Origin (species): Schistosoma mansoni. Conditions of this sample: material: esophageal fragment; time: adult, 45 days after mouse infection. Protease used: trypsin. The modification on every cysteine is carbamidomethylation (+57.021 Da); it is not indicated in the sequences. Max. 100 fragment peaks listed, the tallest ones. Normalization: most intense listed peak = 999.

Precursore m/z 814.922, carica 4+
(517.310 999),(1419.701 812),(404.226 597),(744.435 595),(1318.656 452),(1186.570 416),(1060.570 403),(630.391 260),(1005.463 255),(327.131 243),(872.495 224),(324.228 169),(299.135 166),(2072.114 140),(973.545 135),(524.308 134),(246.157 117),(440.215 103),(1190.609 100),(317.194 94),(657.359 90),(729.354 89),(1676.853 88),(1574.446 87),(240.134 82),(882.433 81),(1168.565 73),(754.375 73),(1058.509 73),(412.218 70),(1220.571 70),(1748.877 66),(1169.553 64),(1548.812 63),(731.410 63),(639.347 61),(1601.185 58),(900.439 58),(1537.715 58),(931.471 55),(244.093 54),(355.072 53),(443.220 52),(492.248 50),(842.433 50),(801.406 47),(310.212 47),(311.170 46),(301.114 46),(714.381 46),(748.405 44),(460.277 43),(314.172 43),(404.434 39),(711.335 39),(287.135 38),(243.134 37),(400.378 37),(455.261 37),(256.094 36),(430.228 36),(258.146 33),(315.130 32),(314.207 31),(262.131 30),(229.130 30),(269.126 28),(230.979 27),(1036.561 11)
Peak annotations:
y5: 517.310
y13: 1419.701
y4: 404.226
y7: 744.435
y12: 1318.656
b12: 1186.570
y10: 1060.570
y6: 630.391
b4-H2O: 327.131
y8: 872.495
internal PII: 324.228
y9: 973.545
internal PIIAE: 524.308
y2: 246.157
b5-H2O: 440.215
y3: 317.194
b7: 657.359
y15: 1676.853
internal EK-H2O: 240.134
b9-H2O: 882.433
b12-H2O: 1168.565
b8-H2O: 754.375
b11: 1058.509
b12-NH3: 1169.553
b7-H2O: 639.347
b9: 900.439
internal DQ: 244.093
b10-H2O++: 492.248
internal IAE: 314.172
internal QTG: 287.135
b3-H2O: 256.094
internal AEKT: 430.228
internal EK: 258.146
internal ADQ: 315.130
internal LLS: 314.207
y2-NH3: 229.130
internal QTG-H2O: 269.126
Leading candidate: ESGALKADQTGQPIIAEKTEESTQNLLSAAR (near certain)
Monoisotopic mass: 3255.6583 Da | Share of listed intensity explained: 77% | Cleavages seen: 16 of 30 | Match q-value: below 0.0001 | Precursor neutral mass: 3255.659 Da